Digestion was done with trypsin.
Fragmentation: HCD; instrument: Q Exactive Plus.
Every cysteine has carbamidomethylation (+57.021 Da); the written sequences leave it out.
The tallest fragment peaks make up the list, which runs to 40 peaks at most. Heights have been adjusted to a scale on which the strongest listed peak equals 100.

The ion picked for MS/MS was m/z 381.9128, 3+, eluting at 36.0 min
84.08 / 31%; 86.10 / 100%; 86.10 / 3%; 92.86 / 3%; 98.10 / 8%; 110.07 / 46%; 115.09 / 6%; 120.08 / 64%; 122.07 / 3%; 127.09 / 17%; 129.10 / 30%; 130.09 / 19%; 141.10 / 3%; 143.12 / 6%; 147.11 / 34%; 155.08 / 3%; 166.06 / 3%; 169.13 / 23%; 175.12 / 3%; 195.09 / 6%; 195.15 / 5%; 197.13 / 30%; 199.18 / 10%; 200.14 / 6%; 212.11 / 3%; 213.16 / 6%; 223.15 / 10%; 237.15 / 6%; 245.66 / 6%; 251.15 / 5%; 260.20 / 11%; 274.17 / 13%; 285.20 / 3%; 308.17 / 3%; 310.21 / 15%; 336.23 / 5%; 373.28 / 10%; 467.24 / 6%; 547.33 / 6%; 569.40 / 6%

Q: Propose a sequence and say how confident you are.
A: GPLHGIPVLLK
Confidence: secure

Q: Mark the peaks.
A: immonium K-NH3 = 84.08 | immonium L/I = 86.10 | immonium H = 110.07 | a2+ = 127.09 | y1-H2O+ = 129.10 | y1-NH3+ = 130.09 | y1+ = 147.11 | b2+ = 155.08 | int PV-CO = 169.13 | int HG = 195.09 | int PV = 197.13 | int VL = 213.16 | int LH = 251.15 | y2+ = 260.20 | y5++ = 285.20 | int LHG = 308.17 | int IPV = 310.21 | y3+ = 373.28 | y5+ = 569.40

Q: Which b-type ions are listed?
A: b2.

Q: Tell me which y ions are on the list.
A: y1, y2, y3 and y5.

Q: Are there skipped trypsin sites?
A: Count: 0.

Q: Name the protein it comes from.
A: Amidase (H4W19_18105, A0A7G6UME5, Pseudoxanthomonas mexicana), residues 104 to 114 (shared; other genes: 2).